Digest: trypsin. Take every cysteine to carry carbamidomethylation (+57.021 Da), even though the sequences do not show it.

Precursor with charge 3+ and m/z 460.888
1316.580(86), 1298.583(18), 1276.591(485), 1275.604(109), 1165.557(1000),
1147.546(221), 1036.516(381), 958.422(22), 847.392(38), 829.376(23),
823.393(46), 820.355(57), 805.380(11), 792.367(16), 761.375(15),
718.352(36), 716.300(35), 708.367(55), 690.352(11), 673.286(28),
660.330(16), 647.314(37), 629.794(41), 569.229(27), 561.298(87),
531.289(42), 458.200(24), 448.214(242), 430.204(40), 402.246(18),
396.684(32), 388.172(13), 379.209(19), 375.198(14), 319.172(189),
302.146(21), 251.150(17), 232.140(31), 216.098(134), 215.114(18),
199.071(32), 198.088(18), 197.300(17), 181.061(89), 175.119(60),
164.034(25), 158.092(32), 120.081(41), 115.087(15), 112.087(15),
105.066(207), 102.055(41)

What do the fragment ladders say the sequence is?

The precursor has m/z 460.888 and charge 3+, which gives a neutral mass of 1379.642 Da.

y ladder (C-terminus first), start = water + proton (19.018):
y1 175.119: +156.101 = R
y2 232.140: +57.021 = G
y3 319.172: +87.032 = S
y4 448.214: +129.042 = E
y5 561.298: +113.084 = L/I
y6 708.367: +147.069 = F
y7 823.393: +115.026 = D
y9 1036.516: +213.123 = tentatively G + R, or N + V, order unknown
y10 1165.557: +129.041 = E
MH+ minus the last y ion: 215.09 = tentatively N + T, or Q + S, order unknown

b ions: N-terminus first, starting mass one proton (1.007):
b2 216.098: +215.091 = tentatively N + T, or Q + S, order unknown
b 673.286: +457.188 = an open gap
b 820.355: +147.069 = F

These singly charged ions give only part of the sequence: [215.091]E[213.123]DFLESGR. Each L may be isoleucine.

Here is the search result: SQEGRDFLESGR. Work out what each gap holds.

- SQ: calculated 215.091, observed 215.091
- GR: calculated 213.123, observed 213.123
The peptide's calculated mass is 1379.643 Da.

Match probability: 99%
Labelled peaks: 102.06 imm E; 112.09 imm R-NH3; 120.08 imm F; 158.09 y1-NH3; 175.12 y1; 198.09 b2-H2O; 199.07 b2-NH3; 215.11 y2-NH3; 216.10 b2; 232.14 y2; 302.15 y3-NH3; 319.17 y3; 430.20 y4-H2O; 448.21 y4; 458.20 int EGRD; 561.30 y5; 647.31 y11^2+; 673.29 b6; 690.35 y6-H2O; 708.37 y6; 792.37 a7; 805.38 y7-H2O; 820.36 b7; 823.39 y7; 1036.52 y9; 1147.55 y10-H2O; 1165.56 y10; 1275.60 y11-H2O; 1276.59 y11-NH3
Looks chimeric with: LHQLETEENIR/3 at m/z 461.24, with 251.15 b2; 379.21 b3; 402.25 y3; 531.29 y4; 660.33 y5; 761.38 y6